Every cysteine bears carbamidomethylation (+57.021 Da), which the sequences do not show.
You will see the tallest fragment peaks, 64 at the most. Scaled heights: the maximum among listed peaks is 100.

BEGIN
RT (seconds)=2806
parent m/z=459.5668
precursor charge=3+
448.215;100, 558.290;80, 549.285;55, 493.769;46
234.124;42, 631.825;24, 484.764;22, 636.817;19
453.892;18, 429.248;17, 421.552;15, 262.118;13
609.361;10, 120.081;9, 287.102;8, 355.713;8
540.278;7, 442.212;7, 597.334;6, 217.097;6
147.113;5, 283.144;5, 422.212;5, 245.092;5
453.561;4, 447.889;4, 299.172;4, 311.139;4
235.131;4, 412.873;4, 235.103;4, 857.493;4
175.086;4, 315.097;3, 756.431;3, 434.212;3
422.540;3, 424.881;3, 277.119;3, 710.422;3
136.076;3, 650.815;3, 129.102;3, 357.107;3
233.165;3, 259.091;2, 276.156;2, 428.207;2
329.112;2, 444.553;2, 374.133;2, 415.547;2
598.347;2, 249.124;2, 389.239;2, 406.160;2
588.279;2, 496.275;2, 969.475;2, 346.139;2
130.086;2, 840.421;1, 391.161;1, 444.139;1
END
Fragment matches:
120.081: Imm-F
129.102: y1-18
130.086: y1-17
147.113: y1
234.124: a2
245.092: b2-17
249.124: int FE-28
259.091: int EE
262.118: b2
276.156: y2
277.119: int FE
299.172: y5^2+
355.713: y6^2+
374.133: b3-17
389.239: y3
391.161: b3
406.160: int FEE
421.552: y10^3+
429.248: y7^2+
453.561: p-18^3+
453.892: p-17^3+
484.764: y8-18^2+
493.769: y8^2+
549.285: y9-18^2+
558.290: y9^2+
597.334: y5
631.825: y10^2+
710.422: y6
857.493: y7
Peptide call: NFEEFLHAIEK [very strong, 99%]
Elemental formula: C64H93N15O19
Mass error: +1.0 ppm

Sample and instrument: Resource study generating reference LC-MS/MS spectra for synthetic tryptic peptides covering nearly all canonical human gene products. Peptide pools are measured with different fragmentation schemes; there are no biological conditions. Sample conditions: run type: standard. MS2 fragmentation method: HCD. The peptides are synthetic standards.